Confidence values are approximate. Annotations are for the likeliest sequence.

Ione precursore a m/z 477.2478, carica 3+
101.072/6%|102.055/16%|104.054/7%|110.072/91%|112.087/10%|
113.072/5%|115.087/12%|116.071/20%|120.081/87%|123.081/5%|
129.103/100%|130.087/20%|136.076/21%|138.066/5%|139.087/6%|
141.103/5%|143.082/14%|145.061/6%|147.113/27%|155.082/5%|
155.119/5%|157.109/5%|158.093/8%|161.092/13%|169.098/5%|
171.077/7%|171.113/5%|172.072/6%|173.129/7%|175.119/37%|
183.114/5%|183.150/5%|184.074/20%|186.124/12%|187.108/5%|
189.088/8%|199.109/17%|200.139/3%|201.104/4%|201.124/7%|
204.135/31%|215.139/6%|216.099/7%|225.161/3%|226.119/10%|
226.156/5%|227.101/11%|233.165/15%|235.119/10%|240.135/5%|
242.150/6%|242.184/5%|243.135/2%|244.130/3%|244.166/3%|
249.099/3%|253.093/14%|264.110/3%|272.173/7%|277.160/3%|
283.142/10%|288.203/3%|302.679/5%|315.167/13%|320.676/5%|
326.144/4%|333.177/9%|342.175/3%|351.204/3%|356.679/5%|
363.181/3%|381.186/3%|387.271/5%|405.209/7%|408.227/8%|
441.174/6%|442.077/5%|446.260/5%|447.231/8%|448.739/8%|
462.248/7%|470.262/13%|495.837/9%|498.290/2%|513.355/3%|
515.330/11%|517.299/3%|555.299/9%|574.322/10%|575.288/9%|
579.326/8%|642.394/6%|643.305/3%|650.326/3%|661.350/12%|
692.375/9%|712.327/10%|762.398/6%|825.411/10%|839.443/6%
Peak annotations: y1 +K at 147.113; y2 +G at 204.135; y3 +E at 333.177; y4 +L at 446.260; y5 +A at 517.299; y6 +G at 574.322; y7 +S at 661.350; y8 +T at 762.398; b2 +ST at 189.088; b3 +H at 326.144; b4 +D at 441.174; y1-H2O at 129.103; y1-NH3 at 130.087; y2-H2O at 186.124; y2-NH3 at 187.108; y3-H2O at 315.167; b2-H2O at 171.077; b6-H2O at 650.326; a2 at 161.092; SGA internal at 216.099; GAL internal at 242.150; HDK internal at 381.186; immonium E at 102.055; immonium H at 110.072
Potential peptides:
1. STHDKVTSGALEGK (almost certain)
Modifications: none; Molecular formula: C59H100N18O23; Monoisotopic mass: 1428.7209 Da; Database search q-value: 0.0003; Organism: Neurospora crassa; Residues whose order the peaks leave open: S1-T2, K5-V6

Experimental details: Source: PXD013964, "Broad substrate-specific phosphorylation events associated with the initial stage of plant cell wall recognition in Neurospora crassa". organism=Neurospora crassa. Recorded for this sample: strain: FGSC 2489; genotype: wild type; medium: Vogel's salts, pre-grown on 2% sucrose; treatment: D-galacturonic acid + L-rhamnose; dose: 1 mM each; time: 2 minute; extract: IMAC phosphopeptide enrichment. Protein cleavage by trypsin. MS used: Q Exactive.